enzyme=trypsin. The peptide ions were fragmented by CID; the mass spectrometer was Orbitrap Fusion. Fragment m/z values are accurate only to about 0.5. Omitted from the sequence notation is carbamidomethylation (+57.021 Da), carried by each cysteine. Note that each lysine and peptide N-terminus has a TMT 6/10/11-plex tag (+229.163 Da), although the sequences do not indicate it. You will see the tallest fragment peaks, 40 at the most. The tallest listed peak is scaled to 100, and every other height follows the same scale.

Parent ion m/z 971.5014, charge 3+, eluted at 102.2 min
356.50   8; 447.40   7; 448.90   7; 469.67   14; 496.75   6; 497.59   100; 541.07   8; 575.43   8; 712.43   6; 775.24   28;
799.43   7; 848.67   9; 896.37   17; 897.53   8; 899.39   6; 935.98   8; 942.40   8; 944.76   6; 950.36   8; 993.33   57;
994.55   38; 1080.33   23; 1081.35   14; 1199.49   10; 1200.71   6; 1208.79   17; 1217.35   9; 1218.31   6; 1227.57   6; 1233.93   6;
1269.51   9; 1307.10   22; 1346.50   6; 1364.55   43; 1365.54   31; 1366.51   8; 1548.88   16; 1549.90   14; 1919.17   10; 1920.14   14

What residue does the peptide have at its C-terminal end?
The residue is lysine (K).

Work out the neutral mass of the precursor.
Multiplying (m/z − 1.00728) by 3 gives a neutral mass of 2911.482 Da.

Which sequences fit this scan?
APVPSTCSSTFPEELSPPSHQAK (0.99)

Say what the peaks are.
y4++ (356.50) | y2 (447.40) | y6++ (448.90) | y7++ or b3 (497.59) | y8++ (541.07) | y3 (575.43) | y4 (712.43) | y12++ (775.24) | y5 (799.43) | y13++ (848.67) | y6 (896.37) | y6 M+1 (897.53) | y14++ (899.39) | y7 (993.33) | y8 (1080.33) | y8 M+1 (1081.35) | b10-H2O or y20-H2O++ (1199.49) | y20++ (1208.79) | b10 (1217.35) | b10 M+1 (1218.31) | b21++ (1233.93) | b22++ (1269.51) | y22++ (1307.10) | b11-H2O (1346.50) | b11 (1364.55) | b11 M+1 (1365.54) | y12 (1548.88) | y12 M+1 (1549.90)

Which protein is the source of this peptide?
Nuclear mitotic apparatus protein 1 (NUMA1, Q14980), residues 154 to 176.

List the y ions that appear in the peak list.
y2, y3, y4, y5, y6, y7, y8, y12, y13, y14, y20 and y22.